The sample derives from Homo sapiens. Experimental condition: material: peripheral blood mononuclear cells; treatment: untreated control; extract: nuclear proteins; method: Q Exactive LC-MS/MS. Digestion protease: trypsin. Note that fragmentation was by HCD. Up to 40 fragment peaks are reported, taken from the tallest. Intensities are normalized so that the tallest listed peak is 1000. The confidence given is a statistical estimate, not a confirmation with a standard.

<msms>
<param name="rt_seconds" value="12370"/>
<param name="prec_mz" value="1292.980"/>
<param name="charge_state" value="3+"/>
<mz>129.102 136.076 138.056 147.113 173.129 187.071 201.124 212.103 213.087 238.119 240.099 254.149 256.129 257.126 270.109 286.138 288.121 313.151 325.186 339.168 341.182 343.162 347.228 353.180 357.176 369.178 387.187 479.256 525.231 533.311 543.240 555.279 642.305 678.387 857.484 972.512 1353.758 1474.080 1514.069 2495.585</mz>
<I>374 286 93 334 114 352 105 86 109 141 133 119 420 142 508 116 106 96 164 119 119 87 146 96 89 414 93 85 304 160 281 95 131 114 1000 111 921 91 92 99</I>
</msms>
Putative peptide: SSVGETVYGGSDELSDDITQQQLLPGVKDPNLWTVK picked at isotope +1
Estimated probability: 60%
Alternatives: other (prob. 40%)
Observed mass: 3875.918 Da (M+1 peak)
Assignments: 129.102 (y(1)-H2O), 136.076 (Imm-Y), 147.113 (y(1)), 173.129 (internal TV-CO), 187.071 (internal GE), 201.124 (internal TV), 212.103 (internal PN), 213.087 (internal DP), 254.149 (internal PGV), 256.129 (b(3)-H2O), 257.126 (internal QQ), 270.109 (internal GET-H2O), 286.138 (internal VGE), 288.121 (internal GET), 313.151 (b(4)-H2O), 325.186 (internal PNL), 341.182 (internal KDP), 347.228 (y(3)), 387.187 (internal VGET), 533.311 (y(4)), 543.240 (b(6)-H2O), 642.305 (b(7)-H2O), 857.484 (y(7)), 972.512 (y(8)), 1353.758 (y(12))